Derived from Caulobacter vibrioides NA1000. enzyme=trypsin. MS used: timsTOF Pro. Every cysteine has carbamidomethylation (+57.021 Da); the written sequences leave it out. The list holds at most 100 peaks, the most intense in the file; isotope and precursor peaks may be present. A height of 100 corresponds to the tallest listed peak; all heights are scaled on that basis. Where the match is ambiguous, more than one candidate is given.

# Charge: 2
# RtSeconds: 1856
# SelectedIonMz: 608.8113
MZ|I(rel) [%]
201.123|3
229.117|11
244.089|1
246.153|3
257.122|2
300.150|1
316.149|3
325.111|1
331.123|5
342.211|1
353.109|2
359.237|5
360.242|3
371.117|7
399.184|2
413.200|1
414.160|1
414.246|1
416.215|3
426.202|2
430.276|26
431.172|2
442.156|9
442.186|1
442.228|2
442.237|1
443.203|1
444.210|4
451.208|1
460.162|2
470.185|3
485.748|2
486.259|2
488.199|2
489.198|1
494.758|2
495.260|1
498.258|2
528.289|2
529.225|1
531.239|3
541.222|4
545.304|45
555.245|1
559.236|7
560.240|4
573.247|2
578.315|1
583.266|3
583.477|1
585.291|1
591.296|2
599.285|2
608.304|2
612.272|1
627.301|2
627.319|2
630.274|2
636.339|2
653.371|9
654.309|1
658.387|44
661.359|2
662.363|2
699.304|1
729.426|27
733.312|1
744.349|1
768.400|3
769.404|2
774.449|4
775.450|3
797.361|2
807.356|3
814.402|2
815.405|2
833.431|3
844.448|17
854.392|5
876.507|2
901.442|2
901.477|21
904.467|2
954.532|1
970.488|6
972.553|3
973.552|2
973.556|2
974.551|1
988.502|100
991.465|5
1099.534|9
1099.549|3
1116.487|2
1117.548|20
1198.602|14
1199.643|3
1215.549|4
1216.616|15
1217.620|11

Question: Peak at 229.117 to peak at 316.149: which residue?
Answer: That is a gap of 87.032, so it matches serine (S) (residue mass 87.032).

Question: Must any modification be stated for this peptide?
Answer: No modification to report.

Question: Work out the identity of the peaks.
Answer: {"246.153": "y2 +AR", "359.237": "y3 +I", "430.276": "y4 +A", "545.304": "y5 +D", "658.387": "y6 +L", "729.426": "y7 +A", "844.448": "y8 +D", "901.477": "y9 +G", "988.502": "y10 +S", "494.758": "y10(2+)", "1117.548": "y11 +E", "229.117": "b2 +VE", "316.149": "b3 +S", "488.199": "b5 +GD", "559.236": "b6 +A", "342.211": "y3-NH3", "442.237": "y9-H2O(2+)", "970.488": "y10-H2O", "485.748": "y10-H2O(2+)", "1099.534": "y11-H2O", "470.185": "b5-H2O", "541.222": "b6-H2O", "654.309": "b7-H2O", "201.123": "a2", "531.239": "a6", "1216.616": "p", "331.123": "internal-SGDA", "489.198": "b5 M+1", "495.260": "y10(2+) M+1", "560.240": "b6 M+1", "1217.620": "p M+1"}

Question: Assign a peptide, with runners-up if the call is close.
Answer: VESGDALDAIAR - 99%

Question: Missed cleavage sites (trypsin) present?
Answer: No.

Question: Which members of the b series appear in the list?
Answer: b2, b3, b5 and b6.

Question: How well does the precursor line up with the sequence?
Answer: Error -1.2 ppm vs. calculated m/z 608.8120.

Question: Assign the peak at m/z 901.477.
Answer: The m/z 901.477 peak is y9, meaning the last 9 residues (GDALDAIAR), charge 1+.